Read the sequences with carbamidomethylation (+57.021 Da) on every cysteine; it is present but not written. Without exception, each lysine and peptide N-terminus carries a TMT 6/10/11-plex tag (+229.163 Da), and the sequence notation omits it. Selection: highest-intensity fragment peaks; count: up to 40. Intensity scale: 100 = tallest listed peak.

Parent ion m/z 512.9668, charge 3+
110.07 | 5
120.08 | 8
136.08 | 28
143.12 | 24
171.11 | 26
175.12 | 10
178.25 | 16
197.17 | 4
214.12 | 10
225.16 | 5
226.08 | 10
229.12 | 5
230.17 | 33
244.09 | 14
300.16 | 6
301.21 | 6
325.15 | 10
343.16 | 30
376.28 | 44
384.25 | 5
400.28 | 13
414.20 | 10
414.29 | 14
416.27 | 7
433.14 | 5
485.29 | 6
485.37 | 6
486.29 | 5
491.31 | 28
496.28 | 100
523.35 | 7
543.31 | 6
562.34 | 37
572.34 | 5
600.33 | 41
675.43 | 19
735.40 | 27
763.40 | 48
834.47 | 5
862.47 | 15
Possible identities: {"GAQGGYVLADK": "99%"}
Monoisotopic mass: 1535.8713 Da; Error: +4.7 ppm; Explained intensity: 49%; Protein's organism: Desulfitobacterium hafniense; Order not fixed by the main ion series: G1-Q3
Peak labels:
- b6, 763.40
- y1, 376.28
- b5, 600.33
- y3, 562.34
- whole tag, 230.17
- Y immonium, 136.08
- y2, 491.31
- a6, 735.40
- y4, 675.43
- b7, 862.47
- internal LAD, 300.16
- b4, 543.31
- b3, 486.29
- a5, 572.34
- a7, 834.47

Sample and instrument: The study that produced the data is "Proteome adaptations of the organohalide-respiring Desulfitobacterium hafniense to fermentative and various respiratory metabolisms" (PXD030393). The sample was obtained from Desulfitobacterium hafniense DCB-2. Recorded for this sample: strain: DCB-2; material: cells; extract: OFF-Gel peptide fraction; fraction: 03. Digest: trypsin. Fragment spectra were generated by HCD and measured on Orbitrap Fusion Lumos.